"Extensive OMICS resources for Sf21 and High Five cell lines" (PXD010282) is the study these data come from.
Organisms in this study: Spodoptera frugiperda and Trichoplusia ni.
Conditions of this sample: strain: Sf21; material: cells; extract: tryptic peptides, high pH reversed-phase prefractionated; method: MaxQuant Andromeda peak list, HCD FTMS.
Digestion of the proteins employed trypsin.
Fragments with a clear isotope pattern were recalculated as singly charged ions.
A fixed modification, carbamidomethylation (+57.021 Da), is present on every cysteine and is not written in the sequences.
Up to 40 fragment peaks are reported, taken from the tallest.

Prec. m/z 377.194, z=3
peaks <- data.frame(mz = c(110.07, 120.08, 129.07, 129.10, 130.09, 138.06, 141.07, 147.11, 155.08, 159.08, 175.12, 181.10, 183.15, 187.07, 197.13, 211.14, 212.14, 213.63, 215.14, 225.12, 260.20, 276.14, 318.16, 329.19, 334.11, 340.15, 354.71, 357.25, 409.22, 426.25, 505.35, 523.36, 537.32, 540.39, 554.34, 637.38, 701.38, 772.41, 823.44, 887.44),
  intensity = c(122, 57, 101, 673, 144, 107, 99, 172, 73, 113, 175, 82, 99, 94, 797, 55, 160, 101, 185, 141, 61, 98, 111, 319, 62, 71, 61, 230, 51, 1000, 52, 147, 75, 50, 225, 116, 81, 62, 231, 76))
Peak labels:
ion	m/z
y1+	175.12
y4++	213.63
a2+	215.14
b2-H2O+	225.12
y3+	329.19
internal-DAM[Oxidation]	334.11
b3-H2O+	340.15
y4-NH3+	409.22
y4+	426.25
y5-NH3+	537.32
y5+	554.34
y6-CH4SO+	637.38
y6+	701.38
y7+	772.41
y8-CH4SO+	823.44
y8+	887.44
Top hit: ELDAM[Oxidation]KPPGR - likely, 65%; else ELDSMKPPGR - unlikely, 35%